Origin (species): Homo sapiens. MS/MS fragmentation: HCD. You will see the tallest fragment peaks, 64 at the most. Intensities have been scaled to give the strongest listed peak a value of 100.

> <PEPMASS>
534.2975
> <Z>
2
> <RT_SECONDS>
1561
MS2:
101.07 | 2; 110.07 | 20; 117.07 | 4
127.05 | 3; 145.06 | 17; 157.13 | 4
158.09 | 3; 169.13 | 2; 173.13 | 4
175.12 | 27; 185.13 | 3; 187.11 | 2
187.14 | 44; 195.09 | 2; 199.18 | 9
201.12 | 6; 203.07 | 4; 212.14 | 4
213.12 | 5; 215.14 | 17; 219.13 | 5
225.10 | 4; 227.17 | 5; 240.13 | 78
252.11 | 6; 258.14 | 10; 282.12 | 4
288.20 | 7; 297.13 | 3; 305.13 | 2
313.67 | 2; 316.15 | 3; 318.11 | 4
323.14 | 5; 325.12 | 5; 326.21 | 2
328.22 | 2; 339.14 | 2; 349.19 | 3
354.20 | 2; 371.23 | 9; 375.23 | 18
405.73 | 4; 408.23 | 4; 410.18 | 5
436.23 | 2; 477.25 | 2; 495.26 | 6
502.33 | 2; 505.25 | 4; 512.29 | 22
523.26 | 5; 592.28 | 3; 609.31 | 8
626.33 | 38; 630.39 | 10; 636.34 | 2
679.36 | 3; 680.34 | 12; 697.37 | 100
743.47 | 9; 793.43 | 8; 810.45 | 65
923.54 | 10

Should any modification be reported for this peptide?
Yes, this peptide has carbamylation on the N-terminus.

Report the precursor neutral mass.
From (m/z − 1.00728) × 2 we get 1066.580 Da.

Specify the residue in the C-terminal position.
R, that is, arginine.

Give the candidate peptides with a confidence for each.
{"(carb)-TLLANHSLR": "fairly high, 90%"}

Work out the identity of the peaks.
697.37 → y(6)
240.13 → b(2)-H2O
810.45 → y(7)
626.33 → y(5)
175.12 → y(1)
512.29 → y(4)
110.07 → imm(H)
375.23 → y(3)
145.06 → b(1)
680.34 → y(6)-NH3
258.14 → b(2)
923.54 → y(8)
199.18 → int LL-CO
371.23 → b(3)
609.31 → y(5)-NH3
793.43 → y(7)-NH3
288.20 → y(2)
495.26 → y(4)-NH3
252.11 → int NH
201.12 → int SL
323.14 → int ANH
227.17 → int LL
410.18 → int ANHS
117.07 → a(1)
405.73 → y(7)(2+)
173.13 → int SL-CO
157.13 → int LA-CO
225.10 → int HS
158.09 → y(1)-NH3
349.19 → y(6)(2+)
185.13 → int LA
679.36 → y(6)-H2O
339.14 → int NHS
313.67 → y(5)(2+)
436.23 → int LANH

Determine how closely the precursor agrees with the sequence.
Against the calculated m/z of 534.3014, the error is -7.4 ppm.